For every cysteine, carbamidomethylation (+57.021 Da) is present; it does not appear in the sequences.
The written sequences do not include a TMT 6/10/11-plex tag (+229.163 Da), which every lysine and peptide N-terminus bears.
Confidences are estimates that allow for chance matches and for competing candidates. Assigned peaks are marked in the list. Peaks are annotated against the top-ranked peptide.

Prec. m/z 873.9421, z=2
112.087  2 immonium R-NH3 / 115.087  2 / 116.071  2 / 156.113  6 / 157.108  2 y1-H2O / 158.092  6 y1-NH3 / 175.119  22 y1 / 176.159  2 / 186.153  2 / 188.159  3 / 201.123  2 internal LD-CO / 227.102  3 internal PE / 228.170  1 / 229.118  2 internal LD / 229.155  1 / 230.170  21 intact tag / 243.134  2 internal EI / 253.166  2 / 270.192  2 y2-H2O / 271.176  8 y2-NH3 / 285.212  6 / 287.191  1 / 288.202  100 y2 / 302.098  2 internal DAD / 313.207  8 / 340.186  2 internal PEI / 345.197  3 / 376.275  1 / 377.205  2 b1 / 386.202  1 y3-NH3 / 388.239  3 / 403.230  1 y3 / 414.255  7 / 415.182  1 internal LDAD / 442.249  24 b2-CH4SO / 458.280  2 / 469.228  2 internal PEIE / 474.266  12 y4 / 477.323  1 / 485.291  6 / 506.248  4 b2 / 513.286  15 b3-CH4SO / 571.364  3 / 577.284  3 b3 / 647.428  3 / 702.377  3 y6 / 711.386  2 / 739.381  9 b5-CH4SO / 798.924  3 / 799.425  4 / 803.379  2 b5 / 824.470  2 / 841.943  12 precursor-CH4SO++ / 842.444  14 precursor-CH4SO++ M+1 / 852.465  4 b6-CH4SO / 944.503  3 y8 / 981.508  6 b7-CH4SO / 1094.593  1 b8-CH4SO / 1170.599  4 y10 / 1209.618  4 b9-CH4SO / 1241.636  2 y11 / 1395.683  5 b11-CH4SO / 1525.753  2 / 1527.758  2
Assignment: M[Oxidation]EAPEIELDADLR
Probability correct: 0.99
Monoisotopic mass: 1745.8709 Da
Mass error: -0.7 ppm
Protein: Titin (Ttn, A2ASS6)
Protein positions: 26891-26903

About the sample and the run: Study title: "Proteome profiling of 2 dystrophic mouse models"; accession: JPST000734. The specimen is from Mus musculus. Experimental condition: strain: C57BL/6 background; material: tibialis anterior muscle; health: mixed: healthy and Duchenne muscular dystrophy models; time: 16 weeks of age; multiplexed genotypes: wild type, mdx, mdx52 (3 mice each); fraction: IEF fraction 07. The digestion used trypsin. MS instrument: Q Exactive | fragmentation: HCD.